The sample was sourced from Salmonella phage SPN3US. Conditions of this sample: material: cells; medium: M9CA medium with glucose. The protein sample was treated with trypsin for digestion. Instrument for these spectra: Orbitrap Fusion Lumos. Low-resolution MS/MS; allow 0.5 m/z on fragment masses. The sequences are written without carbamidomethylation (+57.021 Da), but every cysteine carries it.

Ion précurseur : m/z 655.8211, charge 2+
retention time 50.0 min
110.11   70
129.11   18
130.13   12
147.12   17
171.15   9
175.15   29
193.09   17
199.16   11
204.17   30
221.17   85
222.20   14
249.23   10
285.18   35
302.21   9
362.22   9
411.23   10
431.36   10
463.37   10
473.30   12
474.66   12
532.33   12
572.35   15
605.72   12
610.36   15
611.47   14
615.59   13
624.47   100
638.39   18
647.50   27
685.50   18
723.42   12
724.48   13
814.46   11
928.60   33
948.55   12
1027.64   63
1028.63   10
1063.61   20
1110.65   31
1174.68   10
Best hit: TFDSHLFTGTGK
Conf.: very strong, 99%
Mods: none | Elemental formula: C59H87N15O19 | Mass error: -2.0 ppm | Share of listed intensity explained: 31% | Backbone bonds with an ion: 7 of 11 | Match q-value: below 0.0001 | Precursor neutral mass: 1309.628 Da | Order not shown by the fragments: T1-F2, D3-H5, G9-T10
Fragment assignments:
* 110.11 = immonium H
* 129.11 = y1-H2O
* 147.12 = y1
* 204.17 = y2
* 221.17 = a2
* 249.23 = b2
* 362.22 = y4
* 463.37 = y5
* 610.36 = y6
* 723.42 = y7